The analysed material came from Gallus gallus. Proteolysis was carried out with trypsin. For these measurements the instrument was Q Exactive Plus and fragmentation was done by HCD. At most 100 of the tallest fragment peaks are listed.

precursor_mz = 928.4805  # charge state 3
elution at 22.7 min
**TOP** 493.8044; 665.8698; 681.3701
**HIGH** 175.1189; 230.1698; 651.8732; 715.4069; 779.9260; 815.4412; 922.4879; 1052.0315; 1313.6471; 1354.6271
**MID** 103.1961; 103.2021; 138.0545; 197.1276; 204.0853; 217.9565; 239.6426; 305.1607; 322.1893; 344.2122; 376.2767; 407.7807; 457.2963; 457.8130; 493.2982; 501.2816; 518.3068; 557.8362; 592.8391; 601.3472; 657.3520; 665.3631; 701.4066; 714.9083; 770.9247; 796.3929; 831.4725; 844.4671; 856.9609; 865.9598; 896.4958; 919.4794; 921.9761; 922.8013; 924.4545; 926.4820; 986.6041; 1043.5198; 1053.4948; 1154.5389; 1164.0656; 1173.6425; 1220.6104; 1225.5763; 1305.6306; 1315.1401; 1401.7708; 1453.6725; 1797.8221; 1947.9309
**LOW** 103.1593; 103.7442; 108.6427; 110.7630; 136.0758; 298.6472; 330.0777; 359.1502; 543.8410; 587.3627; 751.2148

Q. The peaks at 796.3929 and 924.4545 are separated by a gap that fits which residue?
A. Gap: 128.0616 | Match: glutamine (Q) | Residue mass: 128.0586

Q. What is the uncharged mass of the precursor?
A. M = (m/z − 1.00728) × 3 = 2782.420 Da.

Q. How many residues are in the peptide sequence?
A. The peptide has 20 residues.

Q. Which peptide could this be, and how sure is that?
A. (tmt)-NLK(tmt)GDQSEVEATEQDYPVFR, probability 99%

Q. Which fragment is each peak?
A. 136.0758 imm(Y), 175.1189 y1, 197.1276 int(PV), 230.1698 cleaved tag, 305.1607 y2-NH3, 322.1893 y2, 344.2122 b1, 407.7807 b3++, 457.2963 b2, 493.8044 b5++, 501.2816 y4-NH3, 518.3068 y4, 557.8362 b6++, 592.8391 b7-NH3++, 601.3472 b7++, 657.3520 b8-NH3++, 665.8698 b8++, 681.3701 y5, 715.4069 b9++, 770.9247 b10-H2O++, 779.9260 b10++, 796.3929 y6, 815.4412 b11++, 856.9609 b12-H2O++, 865.9598 b12++, 921.9761 b13-NH3++, 922.8013 precursor-NH3+++, 924.4545 y7, 986.6041 b5, 1043.5198 b15-NH3++, 1052.0315 b15++, 1053.4948 y8, 1154.5389 y9, 1164.0656 y18++, 1220.6104 y19++, 1225.5763 y10, 1354.6271 y11, 1453.6725 y12, 1797.8221 y15